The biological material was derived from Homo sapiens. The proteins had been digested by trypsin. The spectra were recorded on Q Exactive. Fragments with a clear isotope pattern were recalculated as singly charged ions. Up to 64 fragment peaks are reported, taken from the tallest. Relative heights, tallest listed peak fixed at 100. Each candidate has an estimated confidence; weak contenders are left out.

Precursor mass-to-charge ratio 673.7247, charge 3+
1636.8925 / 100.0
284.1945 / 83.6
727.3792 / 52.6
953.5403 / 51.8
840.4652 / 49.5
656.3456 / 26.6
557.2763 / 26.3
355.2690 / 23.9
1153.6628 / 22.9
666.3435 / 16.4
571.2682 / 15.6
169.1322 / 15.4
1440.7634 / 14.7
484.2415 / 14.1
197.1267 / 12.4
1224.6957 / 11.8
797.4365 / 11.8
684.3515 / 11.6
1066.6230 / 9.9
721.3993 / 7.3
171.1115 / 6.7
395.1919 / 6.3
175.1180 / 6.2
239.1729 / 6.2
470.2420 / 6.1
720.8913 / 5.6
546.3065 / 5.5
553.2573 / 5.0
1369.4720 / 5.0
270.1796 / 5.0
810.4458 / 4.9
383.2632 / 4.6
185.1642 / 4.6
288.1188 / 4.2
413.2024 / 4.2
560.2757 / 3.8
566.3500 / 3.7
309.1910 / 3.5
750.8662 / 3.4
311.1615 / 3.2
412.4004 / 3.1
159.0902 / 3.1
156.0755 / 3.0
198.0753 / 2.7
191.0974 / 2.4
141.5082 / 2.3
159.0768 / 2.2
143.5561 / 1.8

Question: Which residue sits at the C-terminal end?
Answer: It is arginine (R).

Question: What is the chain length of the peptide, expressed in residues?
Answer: It has 20 residues.

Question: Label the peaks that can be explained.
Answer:
y1 +R: 175.12
y4 +SAH: 470.24
y5 +S: 557.28
y6 +V: 656.35
y7 +A: 727.38
y8 +I: 840.47
y11 +SII: 1153.66
y12 +A: 1224.70
y14 +SE: 1440.76
y14(2+): 720.89
y16 +PV: 1636.89
b2 +LG: 171.11
b3 +L: 284.19
b4 +V: 383.26
b11: 1066.62
y16-NH3(2+): 810.45
a4: 355.27
int(AS): 159.08
int(VP-CO): 169.13
int(VP): 197.13
int(GLV): 270.18
int(SEA): 288.12
int(PVSE): 413.20
int(PVSEA): 484.24
int(PVSEAS): 571.27
y14(2+) isotope: 721.40

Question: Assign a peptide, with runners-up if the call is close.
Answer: LGLVPVSEASIIIAVSSAHR (confident, 99%)

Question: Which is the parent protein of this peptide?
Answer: Molybdopterin synthase catalytic subunit (MOCS2, O96007), residues 125 to 144.

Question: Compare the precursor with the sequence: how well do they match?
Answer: Compared with the calculated m/z (673.7248), the error amounts to -0.1 ppm.

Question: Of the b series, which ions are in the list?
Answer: b2, b3, b4 and b11.

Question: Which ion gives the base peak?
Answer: The ion y16 accounts for m/z 1636.8925: the last 16 residues (PVSEASIIIAVSSAHR), charge 1+.